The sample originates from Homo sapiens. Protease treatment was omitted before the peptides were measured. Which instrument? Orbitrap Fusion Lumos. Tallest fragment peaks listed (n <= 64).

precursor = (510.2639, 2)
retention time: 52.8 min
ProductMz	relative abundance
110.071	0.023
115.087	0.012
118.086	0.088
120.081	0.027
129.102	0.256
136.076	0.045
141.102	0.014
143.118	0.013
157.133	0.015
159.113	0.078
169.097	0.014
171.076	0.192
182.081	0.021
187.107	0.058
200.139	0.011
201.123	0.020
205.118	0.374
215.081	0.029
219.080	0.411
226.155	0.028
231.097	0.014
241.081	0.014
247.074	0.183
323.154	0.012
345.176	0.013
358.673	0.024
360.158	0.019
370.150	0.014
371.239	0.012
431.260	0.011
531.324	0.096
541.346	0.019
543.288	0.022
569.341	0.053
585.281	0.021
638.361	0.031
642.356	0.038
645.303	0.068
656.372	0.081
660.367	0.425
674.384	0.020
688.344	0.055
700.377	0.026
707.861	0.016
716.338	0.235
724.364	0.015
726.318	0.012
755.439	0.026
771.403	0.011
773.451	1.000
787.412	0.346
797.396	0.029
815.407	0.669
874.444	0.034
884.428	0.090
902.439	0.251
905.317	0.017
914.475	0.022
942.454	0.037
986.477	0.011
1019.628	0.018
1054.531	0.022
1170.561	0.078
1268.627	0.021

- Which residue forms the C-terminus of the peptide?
  V = valine.

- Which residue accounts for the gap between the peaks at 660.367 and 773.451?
  Gap: 113.084 | Match: leucine or isoleucine (L/I) | Residue mass: 113.084

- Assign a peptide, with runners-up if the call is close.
  DMLERAVSV, 99%

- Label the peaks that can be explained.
  y1 (118.086) | y2 (205.118) | y5 (531.324) | y6 (660.367) | y7 (773.451) | b2 (247.074) | b3 (360.158) | b5 (645.303) | b5++ (323.154) | b6 (716.338) | b6++ (358.673) | b7 (815.407) | b8 (902.439) | y2-H2O (187.107) | y6-H2O (642.356) | y7-H2O (755.439) | b7-H2O (797.396) | b8-H2O (884.428) | a2 (219.080) | a6 (688.344) | a7 (787.412) | a8 (874.444)

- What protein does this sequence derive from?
  Sacsin (SACS, Q9NZJ4), residues 2162 to 2170.

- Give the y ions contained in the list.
  y1, y2, y5, y6 and y7.

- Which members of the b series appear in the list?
  b2, b3, b5, b6, b7 and b8.

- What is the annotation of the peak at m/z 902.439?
  Assignment for m/z 902.439: b8, i.e. the first 8 residues (DMLERAVS), charge 1+.